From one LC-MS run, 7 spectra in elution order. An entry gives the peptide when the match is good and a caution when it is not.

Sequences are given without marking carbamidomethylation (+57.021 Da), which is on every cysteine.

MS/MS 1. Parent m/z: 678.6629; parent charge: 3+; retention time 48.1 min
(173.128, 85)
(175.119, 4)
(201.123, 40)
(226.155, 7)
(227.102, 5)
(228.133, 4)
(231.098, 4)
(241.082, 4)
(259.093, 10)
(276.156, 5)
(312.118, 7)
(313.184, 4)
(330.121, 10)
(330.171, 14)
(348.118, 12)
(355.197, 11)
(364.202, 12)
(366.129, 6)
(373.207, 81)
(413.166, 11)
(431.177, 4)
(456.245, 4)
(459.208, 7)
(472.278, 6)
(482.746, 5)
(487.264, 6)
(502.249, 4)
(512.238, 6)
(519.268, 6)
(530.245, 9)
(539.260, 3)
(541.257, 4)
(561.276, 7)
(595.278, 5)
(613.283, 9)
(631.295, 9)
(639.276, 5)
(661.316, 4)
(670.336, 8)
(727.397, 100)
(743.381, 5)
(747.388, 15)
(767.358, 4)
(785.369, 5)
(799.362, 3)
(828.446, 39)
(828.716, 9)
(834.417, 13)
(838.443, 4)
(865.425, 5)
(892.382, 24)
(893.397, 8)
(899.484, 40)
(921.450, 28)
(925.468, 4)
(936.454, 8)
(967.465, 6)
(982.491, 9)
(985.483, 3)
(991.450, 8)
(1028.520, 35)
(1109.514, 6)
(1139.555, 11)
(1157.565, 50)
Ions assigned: [(921.450, "y9"), (747.388, "y7"), (834.417, "y8"), (982.491, "b12"), (1109.514, "y11"), (472.278, "y4-H2O"), (276.156, "y2"), (482.746, "b12-H2O^2+"), (838.443, "b10"), (925.468, "b11"), (313.184, "b3")]
Proposed peptide: SPKPGGLGSGSGMSSGAETLEK
Conf.: 90%
PTMs: none
Formula: C83H140N24O33S
Precursor error: -3.3 ppm
Cleavages seen: 8 of 21
Order taken from the database: S1-K3, P4-G10, G16-L20, E21-K22
Another precursor seems to contribute: SIEEATPSAVPEK [z=2] - b2 201.123, y3 373.207, b4 459.208, b5 530.245, b6 631.295, y7 727.397, y8 828.446, y9 899.484, b10 985.483, y10 1028.520, y11 1157.565

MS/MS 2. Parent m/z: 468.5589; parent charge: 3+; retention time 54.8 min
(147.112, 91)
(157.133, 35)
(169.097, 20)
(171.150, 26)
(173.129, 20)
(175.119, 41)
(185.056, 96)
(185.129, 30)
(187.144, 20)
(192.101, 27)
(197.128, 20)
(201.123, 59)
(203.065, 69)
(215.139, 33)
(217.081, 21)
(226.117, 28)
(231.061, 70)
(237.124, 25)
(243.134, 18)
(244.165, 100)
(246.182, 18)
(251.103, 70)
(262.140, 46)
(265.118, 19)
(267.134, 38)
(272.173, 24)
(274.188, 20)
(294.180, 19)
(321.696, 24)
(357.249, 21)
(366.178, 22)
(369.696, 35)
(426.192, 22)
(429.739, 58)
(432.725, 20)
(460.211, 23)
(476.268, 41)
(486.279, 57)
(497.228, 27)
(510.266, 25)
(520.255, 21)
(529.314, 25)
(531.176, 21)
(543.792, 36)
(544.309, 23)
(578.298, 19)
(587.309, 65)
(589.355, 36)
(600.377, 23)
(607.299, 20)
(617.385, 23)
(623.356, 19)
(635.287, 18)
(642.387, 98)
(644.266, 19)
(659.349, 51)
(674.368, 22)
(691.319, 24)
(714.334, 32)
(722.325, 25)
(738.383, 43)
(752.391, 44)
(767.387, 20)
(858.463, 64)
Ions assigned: [(642.387, "y5"), (231.061, "b2"), (203.065, "a2"), (587.309, "y10^2+"), (858.463, "y7"), (429.739, "y7^2+"), (486.279, "y8^2+"), (175.119, "y1"), (543.792, "y9^2+"), (529.314, "y4"), (321.696, "y5^2+"), (272.173, "y2"), (578.298, "y10-H2O^2+")]
Proposed peptide: DDSDLSELEKPR
Conf.: 99%
PTMs: none
Formula: C57H94N16O25
Precursor error: -1.9 ppm
Cleavages seen: 8 of 11
Order taken from the database: S6-E7, E9-K10

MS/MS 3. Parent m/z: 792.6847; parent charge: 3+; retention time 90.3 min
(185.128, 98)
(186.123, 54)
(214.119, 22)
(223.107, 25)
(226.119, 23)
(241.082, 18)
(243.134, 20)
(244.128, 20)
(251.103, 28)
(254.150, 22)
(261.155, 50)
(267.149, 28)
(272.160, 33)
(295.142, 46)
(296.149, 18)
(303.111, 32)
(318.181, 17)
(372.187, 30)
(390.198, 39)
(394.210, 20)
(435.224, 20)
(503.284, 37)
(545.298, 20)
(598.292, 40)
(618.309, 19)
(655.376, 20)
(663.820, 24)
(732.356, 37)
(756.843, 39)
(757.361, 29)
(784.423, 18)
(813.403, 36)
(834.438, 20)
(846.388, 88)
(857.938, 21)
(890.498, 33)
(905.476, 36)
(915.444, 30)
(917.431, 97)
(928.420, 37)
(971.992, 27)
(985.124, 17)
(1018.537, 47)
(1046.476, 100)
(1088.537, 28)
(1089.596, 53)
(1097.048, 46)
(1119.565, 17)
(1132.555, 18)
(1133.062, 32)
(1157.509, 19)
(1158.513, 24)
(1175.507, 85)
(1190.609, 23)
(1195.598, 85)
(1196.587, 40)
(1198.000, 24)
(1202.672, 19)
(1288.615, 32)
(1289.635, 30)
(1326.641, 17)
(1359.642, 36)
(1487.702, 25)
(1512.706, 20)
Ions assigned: [(1195.598, "y11"), (598.292, "y11^2+"), (756.843, "y14^2+"), (813.403, "y7"), (303.111, "b3"), (663.820, "y12^2+"), (1512.706, "y14"), (1326.641, "y12")]
Proposed peptide: AACADDFIGEMPDGIHTEIGEK
Conf.: 60%
Another precursor seems to contribute: LASYLDKVQALEEANNDLENK [z=3] - b2 185.128, y2 261.155, b3 272.160, y3 390.198, b4 435.224, y4 503.284, y5 618.309, y7 846.388, b8 890.498, y8 917.431, y9 1046.476, b10 1089.596, y10 1175.507, b11 1202.672, y12 1359.642, y13 1487.702

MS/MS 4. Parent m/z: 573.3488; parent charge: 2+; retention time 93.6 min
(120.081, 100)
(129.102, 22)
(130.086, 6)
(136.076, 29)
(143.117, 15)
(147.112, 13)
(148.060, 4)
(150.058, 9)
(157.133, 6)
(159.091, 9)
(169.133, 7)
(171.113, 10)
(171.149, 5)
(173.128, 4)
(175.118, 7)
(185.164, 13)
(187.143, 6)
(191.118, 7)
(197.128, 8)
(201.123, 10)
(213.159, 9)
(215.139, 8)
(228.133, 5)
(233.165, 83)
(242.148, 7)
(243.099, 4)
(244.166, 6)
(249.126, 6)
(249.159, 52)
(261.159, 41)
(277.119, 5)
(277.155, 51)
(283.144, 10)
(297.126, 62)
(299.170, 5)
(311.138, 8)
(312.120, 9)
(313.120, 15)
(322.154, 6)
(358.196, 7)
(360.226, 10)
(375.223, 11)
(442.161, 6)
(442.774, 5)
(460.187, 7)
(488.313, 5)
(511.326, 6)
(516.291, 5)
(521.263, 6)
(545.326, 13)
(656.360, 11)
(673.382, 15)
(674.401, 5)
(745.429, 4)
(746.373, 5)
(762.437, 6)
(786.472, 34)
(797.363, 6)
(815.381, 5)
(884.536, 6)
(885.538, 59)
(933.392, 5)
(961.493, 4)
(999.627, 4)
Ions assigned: [(120.081, "imm F"), (233.165, "a2"), (885.538, "y8"), (261.159, "b2"), (786.472, "y7"), (129.102, "y1-H2O"), (673.382, "y6"), (143.117, "int(GL-CO)"), (185.164, "int(IV-CO)"), (545.326, "y5"), (147.112, "y1"), (375.223, "y3"), (656.360, "y6-NH3"), (171.113, "int(GL)"), (360.226, "b3"), (213.159, "int(IV)"), (242.148, "int(LQ)"), (358.196, "y3-NH3"), (130.086, "y1-NH3"), (299.170, "int(LQG)"), (488.313, "y4")]
Proposed peptide: FIVLQGLVEK
Conf.: 99%
PTMs: none
Formula: C55H92N12O14
Precursor error: -2.2 ppm
Cleavages seen: 7 of 9
Order taken from the database: F1-I2, V8-E9

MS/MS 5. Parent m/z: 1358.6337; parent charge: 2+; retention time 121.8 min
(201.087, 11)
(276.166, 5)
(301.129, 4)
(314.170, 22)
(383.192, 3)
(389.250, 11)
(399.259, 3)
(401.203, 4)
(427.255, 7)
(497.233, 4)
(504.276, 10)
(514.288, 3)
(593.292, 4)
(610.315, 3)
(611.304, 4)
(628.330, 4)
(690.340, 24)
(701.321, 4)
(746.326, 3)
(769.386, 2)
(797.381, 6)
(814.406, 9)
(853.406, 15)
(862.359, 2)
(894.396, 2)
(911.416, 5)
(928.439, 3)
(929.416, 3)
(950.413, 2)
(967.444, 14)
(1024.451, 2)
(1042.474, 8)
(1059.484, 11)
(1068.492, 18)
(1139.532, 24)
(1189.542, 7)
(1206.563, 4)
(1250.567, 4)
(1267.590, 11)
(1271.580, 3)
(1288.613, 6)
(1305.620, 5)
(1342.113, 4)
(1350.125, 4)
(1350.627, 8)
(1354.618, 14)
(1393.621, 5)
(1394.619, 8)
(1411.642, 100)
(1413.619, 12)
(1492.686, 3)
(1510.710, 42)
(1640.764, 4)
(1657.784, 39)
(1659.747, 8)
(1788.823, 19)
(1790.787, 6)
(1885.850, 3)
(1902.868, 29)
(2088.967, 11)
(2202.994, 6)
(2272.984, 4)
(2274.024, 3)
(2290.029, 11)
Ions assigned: [(1411.642, "y13"), (1510.710, "y14"), (1657.784, "y15"), (1902.868, "y17"), (1139.532, "y10"), (690.340, "y6"), (314.170, "b3"), (1788.823, "y16"), (1068.492, "y9"), (853.406, "y7"), (1354.618, "y12"), (967.444, "y8"), (1267.590, "y11"), (1059.484, "b9"), (389.250, "y3"), (2088.967, "y18"), (201.087, "b2"), (2290.029, "y20"), (504.276, "y4"), (814.406, "b7"), (1350.627, "precursor-NH3^2+ isotope"), (1042.474, "b9-NH3"), (1394.619, "y13-NH3"), (427.255, "b4"), (1189.542, "b10-NH3"), (2202.994, "y19"), (797.381, "b7-NH3"), (1288.613, "b11-NH3"), (911.416, "b8-NH3"), (276.166, "y2"), (1393.621, "y13-H2O"), (1305.620, "b11"), (1250.567, "y11-NH3"), (1640.764, "y15-NH3"), (611.304, "b6-NH3"), (2272.984, "y20-NH3"), (628.330, "b6"), (1350.125, "precursor-NH3^2+"), (301.129, "int(NW)"), (1206.563, "b10"), (610.315, "b6-H2O"), (514.288, "b5"), (1885.850, "y17-NH3"), (928.439, "b8"), (399.259, "a4"), (1492.686, "y14-H2O"), (950.413, "y8-NH3")]
Proposed peptide: AEILSNWNMFVGSQATNYGEDLTR
Conf.: 99%
PTMs: none
Formula: C118H178N32O40S
Precursor error: -2.6 ppm
Cleavages seen: 20 of 23
Order taken from the database: A1-E2, G19-E20, T23-R24

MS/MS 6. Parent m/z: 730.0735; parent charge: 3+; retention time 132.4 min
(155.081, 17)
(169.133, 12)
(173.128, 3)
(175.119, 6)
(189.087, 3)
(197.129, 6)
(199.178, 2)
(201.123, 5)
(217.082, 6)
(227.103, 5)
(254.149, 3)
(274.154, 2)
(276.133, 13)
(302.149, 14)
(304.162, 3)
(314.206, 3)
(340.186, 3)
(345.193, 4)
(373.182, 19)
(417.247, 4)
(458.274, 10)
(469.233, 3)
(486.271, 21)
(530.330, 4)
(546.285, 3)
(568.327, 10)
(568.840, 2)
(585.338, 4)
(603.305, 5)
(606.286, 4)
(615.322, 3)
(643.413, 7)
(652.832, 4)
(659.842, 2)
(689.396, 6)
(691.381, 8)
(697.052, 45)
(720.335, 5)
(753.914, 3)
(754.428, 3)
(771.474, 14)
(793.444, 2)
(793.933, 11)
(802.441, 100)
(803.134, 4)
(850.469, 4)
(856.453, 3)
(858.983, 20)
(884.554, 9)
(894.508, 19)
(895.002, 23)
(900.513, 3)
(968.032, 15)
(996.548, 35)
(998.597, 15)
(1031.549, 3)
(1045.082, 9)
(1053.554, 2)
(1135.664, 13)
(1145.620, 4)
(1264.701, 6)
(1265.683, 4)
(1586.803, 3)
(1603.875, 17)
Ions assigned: [(802.441, "y13^2+"), (697.052, "y18^3+"), (996.548, "y17^2+"), (895.002, "y15^2+ isotope"), (486.271, "int(PGFAL)"), (858.983, "y14^2+"), (894.508, "y15^2+"), (1603.875, "y13"), (155.081, "int(PG)"), (998.597, "y8"), (968.032, "y16^2+"), (302.149, "int(PGF)"), (771.474, "y6"), (276.133, "int(GFA)"), (1135.664, "y9"), (169.133, "a2"), (793.933, "y13-NH3^2+"), (568.327, "y9^2+"), (884.554, "y7"), (1045.082, "y18^2+"), (643.413, "y5"), (197.129, "b2"), (689.396, "y11^2+"), (175.119, "y1"), (1264.701, "y10"), (227.103, "int(PE)"), (720.335, "int(PELEHN)"), (530.330, "y4"), (585.338, "b6"), (652.832, "b12^2+"), (606.286, "int(PELEH)"), (417.247, "y3"), (850.469, "y14-NH3^2+"), (254.149, "b3"), (340.186, "int(LPE)"), (304.162, "y2"), (753.914, "y12^2+"), (793.444, "y13-H2O^2+"), (1053.554, "b10")]
Proposed peptide: VPGFALPELEHNLQLLIER
Conf.: 99%
PTMs: none
Formula: C101H162N26O28
Precursor error: -3.0 ppm
Cleavages seen: 18 of 18
Order taken from the database: none

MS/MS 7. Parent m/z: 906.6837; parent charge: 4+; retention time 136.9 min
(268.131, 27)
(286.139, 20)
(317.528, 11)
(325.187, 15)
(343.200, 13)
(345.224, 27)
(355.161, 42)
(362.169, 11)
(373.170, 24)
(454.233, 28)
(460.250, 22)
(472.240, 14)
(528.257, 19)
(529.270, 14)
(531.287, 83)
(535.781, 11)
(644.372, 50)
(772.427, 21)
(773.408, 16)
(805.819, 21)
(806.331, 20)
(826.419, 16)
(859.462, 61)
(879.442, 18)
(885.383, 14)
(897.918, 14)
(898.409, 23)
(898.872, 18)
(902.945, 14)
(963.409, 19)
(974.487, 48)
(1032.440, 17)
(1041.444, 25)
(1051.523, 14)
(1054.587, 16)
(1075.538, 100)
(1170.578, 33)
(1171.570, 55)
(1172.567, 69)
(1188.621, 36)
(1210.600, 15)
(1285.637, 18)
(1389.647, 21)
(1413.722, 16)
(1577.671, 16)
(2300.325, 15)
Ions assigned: [(1075.538, "y10"), (531.287, "y5"), (859.462, "y8"), (644.372, "y6"), (974.487, "y9"), (355.161, "b4-H2O"), (1188.621, "y11"), (454.233, "b5-H2O"), (268.131, "b3-H2O"), (345.224, "y3"), (1041.444, "b18^2+"), (373.170, "b4"), (460.250, "y4"), (772.427, "y7"), (286.139, "b3"), (1032.440, "b18-H2O^2+"), (472.240, "b5"), (529.270, "y10-H2O^2+"), (362.169, "int(VFD)")]
Proposed peptide: GVESVFDIMEMEDEERNALLQLTDSQIADVAR
Conf.: 90%
PTMs: none
Formula: C152H247N41O57S2
Precursor error: -2.0 ppm
Cleavages seen: 13 of 31
Order taken from the database: G1-E3, F6-A18, L19-Q21, V30-R32

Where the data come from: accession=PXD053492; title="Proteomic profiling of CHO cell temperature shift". The sample originates from Cricetulus griseus. The digestion used trypsin. Fragment spectra were generated by HCD and measured on Orbitrap Eclipse.